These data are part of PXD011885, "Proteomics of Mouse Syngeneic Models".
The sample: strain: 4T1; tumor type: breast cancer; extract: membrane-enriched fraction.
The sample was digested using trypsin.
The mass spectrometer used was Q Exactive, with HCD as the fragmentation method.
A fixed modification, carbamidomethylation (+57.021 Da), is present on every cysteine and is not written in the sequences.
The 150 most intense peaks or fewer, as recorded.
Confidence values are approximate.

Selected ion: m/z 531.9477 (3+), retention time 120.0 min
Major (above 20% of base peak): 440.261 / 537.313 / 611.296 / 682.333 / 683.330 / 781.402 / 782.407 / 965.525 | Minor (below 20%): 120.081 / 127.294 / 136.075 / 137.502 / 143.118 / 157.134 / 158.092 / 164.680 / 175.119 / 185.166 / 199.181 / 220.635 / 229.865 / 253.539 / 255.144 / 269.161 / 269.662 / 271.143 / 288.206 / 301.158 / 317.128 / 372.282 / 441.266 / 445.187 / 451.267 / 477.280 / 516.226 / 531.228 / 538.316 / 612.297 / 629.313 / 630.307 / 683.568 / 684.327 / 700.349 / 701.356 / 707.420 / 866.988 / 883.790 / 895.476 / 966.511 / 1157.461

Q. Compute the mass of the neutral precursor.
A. 1592.821 Da. Working: subtract the proton mass 1.00728 from the m/z, then multiply by 3.

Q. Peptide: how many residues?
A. The peptide has 14 residues.

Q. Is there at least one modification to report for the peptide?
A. No.

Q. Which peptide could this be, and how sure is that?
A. MNAQAIALVACYLR (99%)

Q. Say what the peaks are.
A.
136.075 imm. Y
158.092 y1-NH3
175.119 y1
271.143 int AQA
288.206 y2
317.128 b3
445.187 b4
451.267 y3
516.226 b5
611.296 y4
612.297 y4 isotope
629.313 b6
682.333 y5
683.330 y5 isotope
700.349 b7
701.356 b7 isotope
781.402 y6
782.407 y6 isotope
895.476 b9-NH3
965.525 y8
966.511 b10-NH3

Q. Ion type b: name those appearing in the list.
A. b3, b4, b5, b6 and b7.